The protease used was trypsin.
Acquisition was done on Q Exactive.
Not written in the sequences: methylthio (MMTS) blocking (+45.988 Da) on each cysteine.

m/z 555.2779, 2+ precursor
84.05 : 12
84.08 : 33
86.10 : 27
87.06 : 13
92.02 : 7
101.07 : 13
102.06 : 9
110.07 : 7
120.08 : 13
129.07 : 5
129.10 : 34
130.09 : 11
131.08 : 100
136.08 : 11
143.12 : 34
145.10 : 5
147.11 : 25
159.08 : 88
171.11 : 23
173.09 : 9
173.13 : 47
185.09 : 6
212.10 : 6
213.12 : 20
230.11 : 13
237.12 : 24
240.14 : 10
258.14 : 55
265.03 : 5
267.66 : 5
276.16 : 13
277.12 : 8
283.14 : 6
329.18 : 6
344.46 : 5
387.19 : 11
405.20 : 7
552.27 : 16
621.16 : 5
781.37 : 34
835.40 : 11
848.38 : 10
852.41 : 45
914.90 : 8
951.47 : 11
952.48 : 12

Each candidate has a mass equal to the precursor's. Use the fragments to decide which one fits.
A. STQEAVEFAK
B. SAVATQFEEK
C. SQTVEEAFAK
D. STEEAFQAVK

B

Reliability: very strong, 99%
What each peak is:
- 84.05: E-H2O immonium
- 84.08: K-NH3 immonium
- 101.07: Q immonium
- 102.06: E immonium
- 120.08: F immonium
- 129.10: y1-H2O+
- 130.09: y1-NH3+
- 131.08: a2+
- 143.12: internal AV-CO
- 145.10: internal AT-CO
- 147.11: y1+
- 159.08: b2+
- 171.11: internal AV
- 173.09: internal AT
- 212.10: internal TQ-H2O
- 230.11: internal TQ
- 240.14: b3-H2O+
- 258.14: b3+
- 276.16: y2+
- 277.12: internal FE
- 329.18: b4+
- 387.19: y3-H2O+
- 405.20: y3+
- 552.27: y4+
- 781.37: y6+
- 852.41: y7+
- 951.47: y8+
- 952.48: y8+ 13C